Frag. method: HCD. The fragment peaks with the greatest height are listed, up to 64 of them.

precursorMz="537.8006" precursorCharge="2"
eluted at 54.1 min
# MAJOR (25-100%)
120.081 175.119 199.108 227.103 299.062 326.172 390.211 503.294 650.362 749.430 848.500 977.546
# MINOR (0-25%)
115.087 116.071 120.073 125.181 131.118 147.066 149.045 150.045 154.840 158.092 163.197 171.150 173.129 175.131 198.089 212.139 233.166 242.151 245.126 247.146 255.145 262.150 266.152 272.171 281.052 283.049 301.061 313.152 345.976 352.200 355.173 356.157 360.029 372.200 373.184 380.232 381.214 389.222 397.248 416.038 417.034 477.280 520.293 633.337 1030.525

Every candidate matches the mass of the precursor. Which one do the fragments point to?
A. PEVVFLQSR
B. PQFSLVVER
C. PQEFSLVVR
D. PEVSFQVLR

A, sequence PEVVFLQSR. Matching b and y ions: 10 for A, 3 for B, 2 for C and 6 for D.

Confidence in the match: 0.99
Marked peaks:
b2 227.103
y5 650.362
y6 749.430
y7 848.500
F immonium 120.081
y4 503.294
a2 199.108
y3 390.211
b3 326.172
y1 175.119
y8 977.546
y2 262.150
y3-NH3 373.184
y1-NH3 158.092
y3-H2O 372.200
LQ internal 242.151
y5-NH3 633.337
y2-NH3 245.126
VF internal 247.146
FLQ internal 389.222